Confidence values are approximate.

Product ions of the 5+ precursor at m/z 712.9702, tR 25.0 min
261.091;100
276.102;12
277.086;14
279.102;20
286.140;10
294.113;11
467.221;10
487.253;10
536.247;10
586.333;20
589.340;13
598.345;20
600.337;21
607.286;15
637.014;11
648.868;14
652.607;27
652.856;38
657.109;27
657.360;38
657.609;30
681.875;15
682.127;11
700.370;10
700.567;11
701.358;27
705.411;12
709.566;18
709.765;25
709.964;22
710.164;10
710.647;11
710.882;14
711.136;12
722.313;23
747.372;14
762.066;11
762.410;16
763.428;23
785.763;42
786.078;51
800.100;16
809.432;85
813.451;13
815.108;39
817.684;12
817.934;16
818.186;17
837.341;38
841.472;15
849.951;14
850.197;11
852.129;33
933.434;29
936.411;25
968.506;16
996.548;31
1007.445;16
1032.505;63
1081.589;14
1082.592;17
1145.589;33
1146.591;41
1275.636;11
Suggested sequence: RVKSDDLERKLETARQESAAAAKAVDDANKQM(ox) (confidence 90%)
PTMs: oxidation on M32
Theoretical neutral mass: 3559.8013 Da
Mass error: +3.7 ppm
Explained intensity: 34%
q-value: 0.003
From protein: OmpA-like domain-containing protein (NITMOv2_2507, A0A0K2GD97)
Position in protein: 128-159
Protein's organism: Nitrospira moscoviensis
Assignments:
y2-18	276.102
y2-17	277.086
internal AVD	286.140
y2	294.113
y4	536.247
b5	586.333
y5	607.286
b6	701.358
precursor-17^5+	709.566
precursor-17^5+ isotope	709.765
precursor-17^5+ 2nd isotope	709.964
precursor-17^5+ 3rd isotope	710.164
y6	722.313
b20^3+	762.066
b21^3+	785.763
b22^3+	809.432
y7	837.341
b23^3+	852.129
y8	936.411
y9	1007.445
b9-18	1081.589
b9-18 isotope	1082.592

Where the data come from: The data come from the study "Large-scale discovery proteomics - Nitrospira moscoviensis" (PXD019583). Sample species: Nitrospira moscoviensis. Conditions of this sample: strain: M-1; genome: NZ_CP011801.1; material: cells; medium: NOB mineral salts medium with nitrite; setting: membrane bioreactor, steady state; extract: membrane protein fraction (DDM solubilised). Enzymatic digestion was performed using chymotrypsin. Data were collected on Q Exactive.